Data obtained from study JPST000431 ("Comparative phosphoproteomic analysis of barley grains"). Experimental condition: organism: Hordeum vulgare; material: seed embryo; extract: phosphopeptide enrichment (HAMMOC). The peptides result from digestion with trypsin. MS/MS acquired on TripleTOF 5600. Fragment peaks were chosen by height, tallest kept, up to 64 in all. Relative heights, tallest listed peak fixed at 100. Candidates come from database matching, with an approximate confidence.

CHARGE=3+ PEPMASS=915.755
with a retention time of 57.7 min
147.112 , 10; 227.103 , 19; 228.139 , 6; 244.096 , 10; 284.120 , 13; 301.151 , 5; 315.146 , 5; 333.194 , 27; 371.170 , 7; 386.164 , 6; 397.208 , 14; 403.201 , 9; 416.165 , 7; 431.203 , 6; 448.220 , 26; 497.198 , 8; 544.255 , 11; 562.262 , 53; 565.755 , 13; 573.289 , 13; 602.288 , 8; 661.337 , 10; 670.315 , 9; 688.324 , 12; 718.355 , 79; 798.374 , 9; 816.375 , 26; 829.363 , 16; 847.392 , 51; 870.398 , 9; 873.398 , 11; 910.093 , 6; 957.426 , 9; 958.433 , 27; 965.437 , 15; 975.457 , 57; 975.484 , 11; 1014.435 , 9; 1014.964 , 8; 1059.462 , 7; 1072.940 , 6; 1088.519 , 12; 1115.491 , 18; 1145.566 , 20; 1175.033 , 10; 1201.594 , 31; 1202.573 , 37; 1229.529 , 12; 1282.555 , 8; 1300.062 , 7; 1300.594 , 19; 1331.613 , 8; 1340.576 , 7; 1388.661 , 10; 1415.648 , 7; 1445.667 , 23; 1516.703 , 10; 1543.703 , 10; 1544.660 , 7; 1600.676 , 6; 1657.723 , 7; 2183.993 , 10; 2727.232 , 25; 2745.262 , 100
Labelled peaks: 147.112 y1 +K; 333.194 y2 +W; 448.220 y3 +D; 562.262 y4 +N; 661.337 y5 +V; 718.355 y6 +G; 847.392 y7 +E; 975.457 y8 +Q; 1088.519 y9 +L; 1145.566 y10 +G; 573.289 y10(2+); 1202.573 y11 +G; 1331.613 y12 +E; 1388.661 y13 +G; 1445.667 y14 +G; 1516.703 y15 +A; 965.437 y20(2+); 1175.033 y25(2+); 397.208 b4; 688.324 b7 +GFS; 816.375 b9 +GA; 873.398 b10 +G; 1115.491 b13 +GNA; 1300.594 b15 +NA; 1543.703 b18 +GGE; 1600.676 b19 +G; 1657.723 b20 +G; 2183.993 b25; 544.255 y4-18; 957.426 y8-18; 958.433 y8-17; 670.315 b7-18; 798.374 b9-18; 1340.576 b16-17; 910.093 precursor-17(3+); 2745.262 precursor; 227.103 internal-PE; 371.170 internal-NANA; 386.164 internal-GVND
Proposed sequence: GLPEGFSGAGGNANAGGEGGLQEGVNDWK
Confidence: 0.99
Calculated monoisotopic mass: 2744.2426 Da | Backbone bonds with an ion: 20 of 28 | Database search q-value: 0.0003 | Observed mass: 2744.243 Da | Residues whose order the peaks leave open: G1-E4, G5-S7, G8-A9, G11-A13